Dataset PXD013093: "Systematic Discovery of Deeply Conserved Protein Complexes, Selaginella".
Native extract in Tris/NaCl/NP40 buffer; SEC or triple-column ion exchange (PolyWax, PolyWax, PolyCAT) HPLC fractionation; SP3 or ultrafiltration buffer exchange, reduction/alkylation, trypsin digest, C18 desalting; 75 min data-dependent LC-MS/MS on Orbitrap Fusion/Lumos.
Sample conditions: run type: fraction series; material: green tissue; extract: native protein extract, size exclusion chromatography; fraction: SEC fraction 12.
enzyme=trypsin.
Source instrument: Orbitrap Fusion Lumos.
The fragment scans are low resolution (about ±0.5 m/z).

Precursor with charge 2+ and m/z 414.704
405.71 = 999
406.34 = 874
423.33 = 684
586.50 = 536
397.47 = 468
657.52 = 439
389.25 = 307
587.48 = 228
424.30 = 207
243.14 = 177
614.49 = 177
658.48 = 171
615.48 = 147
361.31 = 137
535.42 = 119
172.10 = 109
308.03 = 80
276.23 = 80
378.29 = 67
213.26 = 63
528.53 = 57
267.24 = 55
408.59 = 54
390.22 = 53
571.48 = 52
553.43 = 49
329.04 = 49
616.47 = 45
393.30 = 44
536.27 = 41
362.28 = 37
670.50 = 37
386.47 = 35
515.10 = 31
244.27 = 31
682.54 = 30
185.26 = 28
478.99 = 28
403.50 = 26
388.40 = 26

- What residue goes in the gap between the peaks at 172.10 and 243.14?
  The gap comes to 71.04. The residue that fits is alanine (A), residue mass 71.04.

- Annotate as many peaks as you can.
  b2+ 172.10
b3+ 243.14
y2+ 276.23
a4+ 378.29
b4-NH3+ 389.25
b4-NH3+ isotope 390.22
parent-H2O++ 405.71
y3+ 423.33
y3+ isotope 424.30
b5-H2O+ 535.42
b5+ 553.43
y4+ 586.50
y4+ isotope 587.48
y5+ 657.52
y5+ isotope 658.48

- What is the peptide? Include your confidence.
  {"GNAYFTR": 0.99}

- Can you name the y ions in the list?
  y2, y3, y4 and y5.

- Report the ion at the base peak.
  The peak at m/z 405.71 is assigned to parent-H2O++, which represents the whole peptide after loss of water.